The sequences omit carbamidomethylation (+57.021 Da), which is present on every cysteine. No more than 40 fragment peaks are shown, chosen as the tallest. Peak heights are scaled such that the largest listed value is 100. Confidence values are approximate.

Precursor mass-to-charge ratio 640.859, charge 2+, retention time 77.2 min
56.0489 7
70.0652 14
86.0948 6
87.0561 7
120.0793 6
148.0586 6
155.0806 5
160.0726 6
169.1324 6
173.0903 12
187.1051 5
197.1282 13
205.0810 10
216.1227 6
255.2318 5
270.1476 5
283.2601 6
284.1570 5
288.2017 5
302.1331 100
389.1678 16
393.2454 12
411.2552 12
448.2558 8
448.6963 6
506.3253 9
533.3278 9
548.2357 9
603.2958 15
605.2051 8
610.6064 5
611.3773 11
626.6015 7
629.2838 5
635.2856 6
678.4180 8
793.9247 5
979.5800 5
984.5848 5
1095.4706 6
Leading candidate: TAPVPVITLSPGE
Assignment confidence: very strong, 99%
Modifications: none | Formula: C58H97N13O19 | Intensity explained: 65% | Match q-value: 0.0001 | Protein: Stress response protein (usp, I3RBA8) | Organism: Haloferax mediterranei | Observed mass: 1279.703 Da
Peak annotations: 302.1331: y(3) | 389.1678: y(4) | 603.2958: y(6) | 70.0652: immonium P | 197.1282: internal PV | 173.0903: b(2) | 393.2454: internal PVPV | 411.2552: internal PVIT | 611.3773: internal PVITLS | 205.0810: y(2) | 448.2558: b(5)-H2O | 678.4180: b(7) | 169.1324: internal PV-CO | 148.0586: y(1) | 86.0948: immonium L/I | 979.5800: b(10) | 270.1476: b(3) | 155.0806: b(2)-H2O

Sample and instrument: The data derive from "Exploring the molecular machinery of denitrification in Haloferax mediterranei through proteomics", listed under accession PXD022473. Biological source: Haloferax mediterranei ATCC 33500. The sample: strain: R-4 (ATCC 33500); material: membrane fraction (detergent micelles); genotype: wild type; treatment: anaerobic with 50 mM nitrate (denitrifying); time: 6 days anaerobic incubation; medium: 20% salt water with 0.5% yeast extract; extract: Triton X-100 solubilised membrane proteins; method: reversed-phase peptide LC, positive ESI QTOF, Auto MS/MS. Proteolysis: trypsin. The spectra were recorded with CID fragmentation.